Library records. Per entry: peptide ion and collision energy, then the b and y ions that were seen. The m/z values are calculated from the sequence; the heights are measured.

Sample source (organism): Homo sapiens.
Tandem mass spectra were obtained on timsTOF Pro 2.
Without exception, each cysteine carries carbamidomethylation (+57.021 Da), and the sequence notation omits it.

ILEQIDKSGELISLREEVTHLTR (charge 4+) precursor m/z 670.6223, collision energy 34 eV
peak 227.18 / 33 (b2)
peak 484.28 / 70 (b4)
peak 526.31 / 22 (y4)
peak 597.36 / 36 (b5)
peak 670.87 / 100 (y11(2+))
peak 727.41 / 40 (y12(2+))
peak 913.01 / 47 (b16(2+))
peak 920.50 / 59 (y16(2+))
peak 1042.06 / 71 (y18(2+))
peak 1113.58 / 45 (b10)

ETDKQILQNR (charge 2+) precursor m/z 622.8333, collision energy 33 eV
peak 530.30 / 80 (y4)
peak 602.28 / 41 (b5)
peak 643.39 / 67 (y5)
peak 771.45 / 100 (y6)
peak 828.45 / 74 (b7)
peak 899.54 / 79 (y7)
peak 1014.57 / 64 (y8)

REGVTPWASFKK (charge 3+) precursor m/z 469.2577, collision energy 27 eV
peak 286.15 / 34 (b2)
peak 432.24 / 56 (y7(2+))
peak 442.24 / 26 (b4)
peak 509.31 / 52 (y4)
peak 543.29 / 28 (b5)
peak 580.35 / 100 (y5)
peak 766.42 / 37 (y6)
peak 826.42 / 35 (b7)
peak 863.48 / 42 (y7)

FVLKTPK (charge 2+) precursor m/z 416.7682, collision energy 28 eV
peak 244.17 / 30 (y2)
peak 345.21 / 85 (y3)
peak 360.23 / 47 (b3)
peak 473.31 / 98 (y4)
peak 488.32 / 48 (b4)
peak 586.39 / 100 (y5)
peak 589.37 / 44 (b5)
peak 685.46 / 62 (y6)

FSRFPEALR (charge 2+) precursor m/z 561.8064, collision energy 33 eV
peak 391.21 / 100 (b3)
peak 538.28 / 70 (b4)
peak 585.34 / 83 (y5)
peak 732.40 / 64 (y6)
peak 764.37 / 79 (b6)
peak 835.41 / 82 (b7)
peak 948.49 / 23 (b8)

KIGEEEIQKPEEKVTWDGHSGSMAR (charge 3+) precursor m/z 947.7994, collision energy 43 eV
peak 428.25 / 49 (b4)
peak 608.28 / 35 (y6)
peak 686.34 / 100 (b6)
peak 799.42 / 28 (b7)
peak 802.36 / 47 (y8)
peak 819.44 / 81 (b14(2+))
peak 869.96 / 42 (b15(2+))
peak 893.91 / 45 (y16(2+))
peak 917.39 / 82 (y9)
peak 957.96 / 57 (y17(2+))
peak 963.00 / 74 (b16(2+))
peak 1021.99 / 44 (y18(2+))
peak 1055.57 / 42 (b9)
peak 1103.47 / 58 (y10)
peak 1143.05 / 25 (y20(2+))
peak 1161.07 / 34 (b20(2+))
peak 1204.52 / 14 (y11)